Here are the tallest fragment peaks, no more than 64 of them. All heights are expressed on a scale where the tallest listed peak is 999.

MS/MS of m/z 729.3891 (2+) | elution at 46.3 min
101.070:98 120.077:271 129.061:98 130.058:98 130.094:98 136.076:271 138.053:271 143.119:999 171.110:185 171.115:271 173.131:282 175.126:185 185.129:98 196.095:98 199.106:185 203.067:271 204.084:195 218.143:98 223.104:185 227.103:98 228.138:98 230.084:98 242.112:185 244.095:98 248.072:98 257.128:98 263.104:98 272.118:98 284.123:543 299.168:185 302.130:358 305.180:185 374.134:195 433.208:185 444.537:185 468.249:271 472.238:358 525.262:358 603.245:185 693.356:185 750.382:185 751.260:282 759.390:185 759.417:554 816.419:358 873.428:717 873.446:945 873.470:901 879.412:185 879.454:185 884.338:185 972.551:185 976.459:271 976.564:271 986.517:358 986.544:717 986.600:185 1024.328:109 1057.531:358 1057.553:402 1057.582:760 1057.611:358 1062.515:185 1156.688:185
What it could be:
1. DSVVALGGPTWTVR (99%)
Elemental formula: C65H104N18O20
Calculated mass: 1456.7674 Da
Share of listed intensity explained: 32%
Backbone bonds with an ion: 7 of 13
Precursor neutral mass: 1456.764 Da
Explained peaks:
ion	m/z
y8	873.446
y10	1057.582
y9	986.544
y6	759.417
b3-H2O	284.123
b3	302.130
b5	472.238
y7	816.419
b2	203.067
int. ALGG	299.168
b10-H2O	879.454
y11	1156.688
int. LGG	228.138

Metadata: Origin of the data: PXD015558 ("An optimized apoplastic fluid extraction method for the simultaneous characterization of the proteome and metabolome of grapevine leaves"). Derived from Vitis vinifera. Sample details: material: leaf apoplastic fluid; extract: apoplastic proteins, methanol/ammonium acetate precipitated, in-gel trypsin digest. Proteins were subjected to digestion with trypsin. Instrument: TripleTOF 6600.